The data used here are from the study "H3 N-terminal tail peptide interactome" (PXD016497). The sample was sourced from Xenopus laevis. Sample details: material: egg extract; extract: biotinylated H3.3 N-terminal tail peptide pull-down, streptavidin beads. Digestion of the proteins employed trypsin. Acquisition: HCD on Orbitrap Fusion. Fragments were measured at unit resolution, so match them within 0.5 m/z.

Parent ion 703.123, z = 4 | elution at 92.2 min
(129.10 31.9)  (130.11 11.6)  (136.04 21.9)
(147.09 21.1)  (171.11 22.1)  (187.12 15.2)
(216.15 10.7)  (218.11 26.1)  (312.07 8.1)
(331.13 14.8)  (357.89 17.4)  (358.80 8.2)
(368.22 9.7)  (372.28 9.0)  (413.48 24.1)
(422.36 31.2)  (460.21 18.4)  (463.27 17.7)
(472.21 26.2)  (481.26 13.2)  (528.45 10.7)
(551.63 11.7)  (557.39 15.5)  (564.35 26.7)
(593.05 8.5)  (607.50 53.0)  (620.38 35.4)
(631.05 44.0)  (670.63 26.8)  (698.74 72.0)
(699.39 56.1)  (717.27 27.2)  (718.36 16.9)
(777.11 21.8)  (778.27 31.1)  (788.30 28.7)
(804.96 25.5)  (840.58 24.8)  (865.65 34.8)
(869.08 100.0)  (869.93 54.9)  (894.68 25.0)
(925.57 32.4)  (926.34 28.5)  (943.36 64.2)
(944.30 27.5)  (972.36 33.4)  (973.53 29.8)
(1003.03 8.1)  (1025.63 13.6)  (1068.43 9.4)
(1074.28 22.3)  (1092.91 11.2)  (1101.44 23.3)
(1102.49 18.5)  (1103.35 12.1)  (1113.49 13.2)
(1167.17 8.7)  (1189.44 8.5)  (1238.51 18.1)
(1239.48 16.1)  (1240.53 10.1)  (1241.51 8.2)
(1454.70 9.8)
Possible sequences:
1. QSSSDRVTVIGAGVTLHEALAAADELAK (confident)
Formula: C119H201N35O43 | Calculated mass: 2808.4618 Da | Backbone bonds with an ion: 16 of 27 | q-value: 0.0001 | From protein: transketolase (tktl2.L, Q9I8J7) | Protein's organism: Xenopus laevis | Observed mass: 2808.463 Da | Order not fixed by the main ion series: S3-V7, T8-V9, G13-L16, A19-L20, A22-D24
Fragment assignments:
m/z 869.08: y18^2
m/z 698.74: precursor-H2O^4
m/z 943.36: b9-NH3
m/z 865.65: y26^3
m/z 972.36: y10
m/z 925.57: y19^2
m/z 129.10: y1-H2O
m/z 788.30: y8
m/z 944.30: b9-NH3 isotope
m/z 717.27: y7
m/z 218.11: y2
m/z 804.96: y16^2
m/z 894.68: y27^3
m/z 840.58: y17^2
m/z 1101.44: y11
m/z 147.09: y1
m/z 1102.49: y11 isotope
m/z 460.21: y4
m/z 1238.51: y12
m/z 1239.48: y12 isotope
m/z 331.13: y3
m/z 1025.63: y21^2
m/z 1113.49: b11-NH3
m/z 216.15: b2